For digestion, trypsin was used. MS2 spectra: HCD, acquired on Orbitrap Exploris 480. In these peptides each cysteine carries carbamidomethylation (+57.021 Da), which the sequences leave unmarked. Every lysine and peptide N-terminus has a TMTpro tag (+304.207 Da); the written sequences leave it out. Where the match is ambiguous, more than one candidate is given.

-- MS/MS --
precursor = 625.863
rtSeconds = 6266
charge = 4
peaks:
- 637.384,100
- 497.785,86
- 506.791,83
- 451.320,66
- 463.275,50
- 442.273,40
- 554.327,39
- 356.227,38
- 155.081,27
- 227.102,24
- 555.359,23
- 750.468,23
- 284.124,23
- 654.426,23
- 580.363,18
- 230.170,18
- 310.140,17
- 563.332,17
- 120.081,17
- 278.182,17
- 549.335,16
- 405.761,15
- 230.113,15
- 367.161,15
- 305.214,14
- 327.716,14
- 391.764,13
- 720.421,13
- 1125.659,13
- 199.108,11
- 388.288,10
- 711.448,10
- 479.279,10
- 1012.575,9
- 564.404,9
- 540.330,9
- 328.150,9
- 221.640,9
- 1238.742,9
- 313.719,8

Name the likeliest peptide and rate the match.
HLVGVDSLIGPETQIGEK, secure, 99%

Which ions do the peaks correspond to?
internal-GP (155.081) | internal-PE-CO (199.108) | b1²⁺ (221.640) | internal-PE (227.102) | internal-TQ (230.113) | b2²⁺ (278.182) | internal-GPE (284.124) | whole tag (305.214) | internal-PET-H2O (310.140) | b3²⁺ (327.716) | internal-PET (328.150) | b4²⁺ (356.227) | b5²⁺ (405.761) | b1 (442.273) | y1 (451.320) | b6²⁺ (463.275) | b7-H2O²⁺ (497.785) | b7²⁺ (506.791) | b8-H2O²⁺ (554.327) | b2 (555.359) | b8²⁺ (563.332) | y2 (580.363) | y3 (637.384) | b3 (654.426) | b4 (711.448) | y4 (750.468) | b7 (1012.575) | b8 (1125.659) | b9 (1238.742)